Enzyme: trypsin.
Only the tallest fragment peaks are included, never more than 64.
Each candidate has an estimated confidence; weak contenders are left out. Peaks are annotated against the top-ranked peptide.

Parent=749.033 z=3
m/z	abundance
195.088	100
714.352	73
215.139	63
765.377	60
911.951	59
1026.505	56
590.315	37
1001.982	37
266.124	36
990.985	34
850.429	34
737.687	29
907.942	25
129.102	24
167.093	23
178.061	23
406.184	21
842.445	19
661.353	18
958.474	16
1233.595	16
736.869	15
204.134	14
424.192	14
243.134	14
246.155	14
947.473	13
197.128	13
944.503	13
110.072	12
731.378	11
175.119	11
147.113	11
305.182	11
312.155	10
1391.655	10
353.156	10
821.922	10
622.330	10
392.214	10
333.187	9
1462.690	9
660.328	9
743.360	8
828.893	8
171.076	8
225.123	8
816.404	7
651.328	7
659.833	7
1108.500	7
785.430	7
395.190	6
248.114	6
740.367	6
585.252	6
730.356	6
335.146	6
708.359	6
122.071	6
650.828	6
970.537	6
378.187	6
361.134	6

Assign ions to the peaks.
175.119 is y1, 246.155 is y2, 714.352 is y8, 842.445 is y9, 970.537 is y10, 622.330 is y12²⁺, 708.359 is y14²⁺, 736.869 is y15²⁺, 765.377 is y16²⁺, 821.922 is y17²⁺, 850.429 is y18²⁺, 907.942 is y19²⁺, 958.474 is y20²⁺, 1001.982 is y21²⁺, 243.134 is b2, 225.123 is b2-H2O, 312.155 is b3-H2O, 585.252 is b6-H2O, 215.139 is a2, 743.360 is precursor-NH3³⁺, 361.134 is int(STDG)

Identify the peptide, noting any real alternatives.
EISTDGLGGGDC(cam)LKKPGGAGEAR, probability 0.99

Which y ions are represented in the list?
y1, y2, y8, y9, y10, y12, y14, y15, y16, y17, y18, y19, y20 and y21.